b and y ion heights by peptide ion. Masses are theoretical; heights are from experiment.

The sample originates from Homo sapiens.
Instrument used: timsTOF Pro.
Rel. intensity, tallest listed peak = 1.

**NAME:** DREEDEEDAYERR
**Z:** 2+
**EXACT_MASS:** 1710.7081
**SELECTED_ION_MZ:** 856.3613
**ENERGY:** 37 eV
m/z | I(rel) | Annotation
:-: | :-: | :-:
331.220 | 1.00 | y2+
530.221 | 0.70 | b4+
645.247 | 0.45 | b5+
694.363 | 0.51 | y5+
903.333 | 0.41 | b7+
1018.360 | 0.33 | b8+
1067.475 | 0.22 | y8+

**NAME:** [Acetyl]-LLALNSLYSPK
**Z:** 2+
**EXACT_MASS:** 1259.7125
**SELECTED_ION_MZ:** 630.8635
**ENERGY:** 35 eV
m/z | I(rel) | Annotation
:-: | :-: | :-:
244.166 | 0.60 | y2+
269.186 | 0.68 | b2+
331.198 | 0.65 | y3+
340.223 | 1.00 | b3+
453.307 | 0.18 | b4+
494.261 | 0.26 | y4+
567.350 | 0.44 | b5+
607.345 | 0.67 | y5+
654.382 | 0.16 | b6+
694.377 | 0.56 | y6+
808.420 | 0.76 | y7+
921.504 | 0.73 | y8+
992.541 | 0.78 | y9+
1105.625 | 0.25 | y10+

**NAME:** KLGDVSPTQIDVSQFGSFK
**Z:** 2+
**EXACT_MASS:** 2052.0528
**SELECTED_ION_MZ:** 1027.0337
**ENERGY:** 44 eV
m/z | I(rel) | Annotation
:-: | :-: | :-:
242.186 | 0.20 | b2+
294.181 | 0.22 | y2+
299.208 | 0.63 | b3+
381.213 | 0.61 | y3+
414.235 | 1.00 | b4+
438.235 | 0.47 | y4+
513.303 | 0.42 | b5+
585.303 | 0.57 | y5+
600.335 | 0.67 | b6+
697.388 | 0.42 | b7+
713.362 | 0.29 | y6+
798.436 | 0.69 | b8+
800.394 | 0.39 | y7+
899.462 | 0.25 | y8+
926.494 | 0.31 | b9+
1014.489 | 0.50 | y9+
1039.578 | 0.25 | b10+
1127.573 | 0.25 | y10+
1154.605 | 0.25 | b11+
1453.732 | 0.23 | y13+

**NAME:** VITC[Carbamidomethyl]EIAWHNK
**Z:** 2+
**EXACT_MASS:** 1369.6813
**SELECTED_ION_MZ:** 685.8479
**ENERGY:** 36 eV
m/z | I(rel) | Annotation
:-: | :-: | :-:
261.156 | 0.37 | y2+
314.207 | 0.63 | b3+
398.215 | 0.62 | y3+
474.238 | 0.46 | b4+
584.294 | 1.00 | y4+
603.281 | 0.10 | b5+
655.331 | 0.78 | y5+
716.365 | 0.49 | b6+
768.415 | 0.37 | y6+
787.402 | 0.40 | b7+
897.458 | 0.43 | y7+
973.481 | 0.57 | b8+
1057.488 | 0.18 | y8+
1158.536 | 0.17 | y9+
1271.620 | 0.10 | y10+

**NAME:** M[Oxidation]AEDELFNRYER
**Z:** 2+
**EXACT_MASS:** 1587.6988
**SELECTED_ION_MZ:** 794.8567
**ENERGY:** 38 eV
m/z | I(rel) | Annotation
:-: | :-: | :-:
304.162 | 0.74 | y2+
348.122 | 1.00 | b3+
467.225 | 0.12 | y3+
705.276 | 0.54 | b6+
737.369 | 0.42 | y5+
852.344 | 0.36 | b7+
884.437 | 0.61 | y6+
997.521 | 0.13 | y7+
1126.564 | 0.12 | y8+

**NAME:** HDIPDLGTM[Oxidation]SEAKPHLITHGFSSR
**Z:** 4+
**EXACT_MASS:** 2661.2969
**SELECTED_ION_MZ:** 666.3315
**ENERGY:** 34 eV
m/z | I(rel) | Annotation
:-: | :-: | :-:
253.093 | 0.29 | b2+
345.670 | 0.26 | y6++
346.174 | 0.19 | b6++
366.177 | 0.40 | b3+
374.685 | 0.17 | b7++
396.193 | 0.25 | y7++
425.209 | 0.18 | b8++
452.735 | 0.34 | y8++
463.230 | 0.30 | b4+
496.251 | 0.24 | y4+
498.726 | 0.23 | b9++
509.277 | 0.26 | y9++
553.273 | 1.00 | y5+
577.807 | 0.48 | y10++
578.257 | 0.52 | b5+
626.333 | 0.61 | y11++
690.332 | 0.22 | y6+
690.381 | 0.20 | y12++
691.341 | 0.42 | b6+
725.899 | 0.18 | y13++
748.362 | 0.21 | b7+
754.856 | 0.13 | b14++
790.421 | 0.18 | y14++
791.379 | 0.19 | y7+
823.386 | 0.13 | b15++
833.937 | 0.55 | y15++
849.410 | 0.17 | b8+
879.928 | 0.20 | b16++
904.464 | 0.13 | y8+
907.454 | 0.24 | y16++
957.978 | 0.26 | y17++
986.489 | 0.05 | y18++
986.993 | 0.29 | b18++
996.445 | 0.21 | b9+
1017.548 | 0.10 | y9+
1043.031 | 0.03 | y19++
1055.523 | 0.05 | b19++
1149.071 | 0.15 | y21++
1251.659 | 0.03 | y11+